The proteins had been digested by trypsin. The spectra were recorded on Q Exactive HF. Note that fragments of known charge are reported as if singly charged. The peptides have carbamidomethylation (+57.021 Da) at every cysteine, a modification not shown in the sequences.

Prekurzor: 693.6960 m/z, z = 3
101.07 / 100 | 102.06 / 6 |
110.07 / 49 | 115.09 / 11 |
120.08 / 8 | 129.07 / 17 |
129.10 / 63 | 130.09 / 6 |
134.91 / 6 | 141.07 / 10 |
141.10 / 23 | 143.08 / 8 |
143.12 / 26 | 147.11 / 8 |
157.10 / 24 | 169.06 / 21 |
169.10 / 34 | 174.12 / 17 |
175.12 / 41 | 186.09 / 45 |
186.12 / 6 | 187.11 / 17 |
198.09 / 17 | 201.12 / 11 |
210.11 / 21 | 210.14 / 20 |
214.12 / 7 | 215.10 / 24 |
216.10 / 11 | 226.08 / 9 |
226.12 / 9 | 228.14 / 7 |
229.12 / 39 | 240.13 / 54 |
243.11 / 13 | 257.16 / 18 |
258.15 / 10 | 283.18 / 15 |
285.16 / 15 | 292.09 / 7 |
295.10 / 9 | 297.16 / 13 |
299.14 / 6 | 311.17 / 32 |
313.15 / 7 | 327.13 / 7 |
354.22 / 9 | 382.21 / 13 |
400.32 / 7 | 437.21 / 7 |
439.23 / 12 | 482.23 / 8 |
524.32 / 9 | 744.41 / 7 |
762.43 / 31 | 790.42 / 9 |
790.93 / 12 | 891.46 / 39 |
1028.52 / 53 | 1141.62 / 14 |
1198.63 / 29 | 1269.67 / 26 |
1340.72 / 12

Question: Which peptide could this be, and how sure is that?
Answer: VGQGSAPAAAAGLHEGGLNFVR
ID confidence: 0.99

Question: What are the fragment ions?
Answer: y1 = 175.12, y7 = 762.43, y8 = 891.46, y9 = 1028.52, y10 = 1141.62, y11 = 1198.63, y12 = 1269.67, y13 = 1340.72, y16++ = 790.42, b2 = 157.10, b3 = 285.16, b6-H2O = 482.23, a2 = 129.10, a3 = 257.16, internal AAA = 214.12, internal GGL = 228.14, internal APA = 240.13, internal GQG = 243.11, internal APAA = 311.17, internal GSAP = 313.15, internal PAAAA = 382.21, internal GLHE = 437.21, internal PAAAAG = 439.23, immonium Q = 101.07, immonium E = 102.06, immonium H = 110.07, immonium F = 120.08

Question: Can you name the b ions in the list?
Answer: b2 and b3.

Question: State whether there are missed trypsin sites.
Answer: No, none.

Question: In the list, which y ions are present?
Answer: y1, y7, y8, y9, y10, y11, y12, y13 and y16.

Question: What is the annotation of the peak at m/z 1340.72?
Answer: m/z 1340.72 is labelled y13, which refers to the last 13 residues (AAGLHEGGLNFVR), charge 1+.